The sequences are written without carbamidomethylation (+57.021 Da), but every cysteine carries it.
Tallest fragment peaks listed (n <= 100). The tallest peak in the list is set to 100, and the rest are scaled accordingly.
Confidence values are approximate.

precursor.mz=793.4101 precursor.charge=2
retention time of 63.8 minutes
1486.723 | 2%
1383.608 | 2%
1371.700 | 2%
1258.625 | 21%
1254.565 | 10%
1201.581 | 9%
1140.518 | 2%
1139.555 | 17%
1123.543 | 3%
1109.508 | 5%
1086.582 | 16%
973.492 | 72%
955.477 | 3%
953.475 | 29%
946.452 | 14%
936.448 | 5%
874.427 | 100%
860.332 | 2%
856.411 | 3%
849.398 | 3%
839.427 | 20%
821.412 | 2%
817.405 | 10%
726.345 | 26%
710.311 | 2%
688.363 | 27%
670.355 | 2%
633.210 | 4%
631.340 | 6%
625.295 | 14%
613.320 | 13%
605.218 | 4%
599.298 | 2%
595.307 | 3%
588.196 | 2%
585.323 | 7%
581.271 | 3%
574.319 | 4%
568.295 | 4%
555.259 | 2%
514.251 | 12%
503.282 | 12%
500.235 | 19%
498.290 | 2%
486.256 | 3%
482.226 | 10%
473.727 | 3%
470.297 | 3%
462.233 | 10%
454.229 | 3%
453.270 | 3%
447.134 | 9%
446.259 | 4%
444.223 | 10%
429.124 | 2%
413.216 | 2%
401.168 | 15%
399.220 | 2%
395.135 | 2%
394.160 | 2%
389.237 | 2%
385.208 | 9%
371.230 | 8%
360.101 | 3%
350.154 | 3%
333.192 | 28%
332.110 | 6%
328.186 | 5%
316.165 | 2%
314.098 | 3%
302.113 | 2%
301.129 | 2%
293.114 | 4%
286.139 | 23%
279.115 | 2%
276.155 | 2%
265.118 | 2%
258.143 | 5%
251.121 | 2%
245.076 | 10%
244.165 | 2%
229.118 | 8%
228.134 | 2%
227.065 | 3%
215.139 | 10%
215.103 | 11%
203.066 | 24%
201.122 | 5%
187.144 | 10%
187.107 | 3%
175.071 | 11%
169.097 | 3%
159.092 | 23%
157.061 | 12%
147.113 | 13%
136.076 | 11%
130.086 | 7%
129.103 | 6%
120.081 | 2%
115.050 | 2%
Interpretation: VDLGDIVGEGGAGGLEK
Est. probability: 99%
PTMs: none; Chemical formula: C67H112N18O26; Explained intensity: 52%; Bonds covered: 15 of 16; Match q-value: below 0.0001; Protein: CN hydrolase domain-containing protein (SMACR_04139, A0A8S8ZP07); Position in protein: 80-96; Neutral mass: 1584.806 Da
Annotated peaks:
115.050 → int GG
129.103 → y1-H2O
130.086 → y1-NH3
147.113 → y1
187.107 → a2
201.122 → int DL-CO
215.103 → b2
228.134 → int GGL
229.118 → int DL
258.143 → y2-H2O
276.155 → y2
286.139 → int DLG
328.186 → b3
371.230 → y3-H2O
385.208 → b4
389.237 → y3
399.220 → int LGDI
401.168 → int DLGD
446.259 → y4
482.226 → b5-H2O
486.256 → y5-NH3
500.235 → b5
503.282 → y5
574.319 → y6
585.323 → a6
595.307 → b6-H2O
613.320 → b6
631.340 → y7
670.355 → y8-H2O
688.363 → y8
817.405 → y9
856.411 → y10-H2O
874.427 → y10
955.477 → b10
973.492 → y11
1086.582 → y12
1258.625 → y14
1371.700 → y15

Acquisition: The biological source of the sample is Sordaria macrospora. The sample: strain: R19027 (wild type); genotype: wild type; genome: PRJNA391581; material: mycelium; time: 7 days; medium: BMM liquid medium; method: trypsin digestion, pH 8. Protease: trypsin.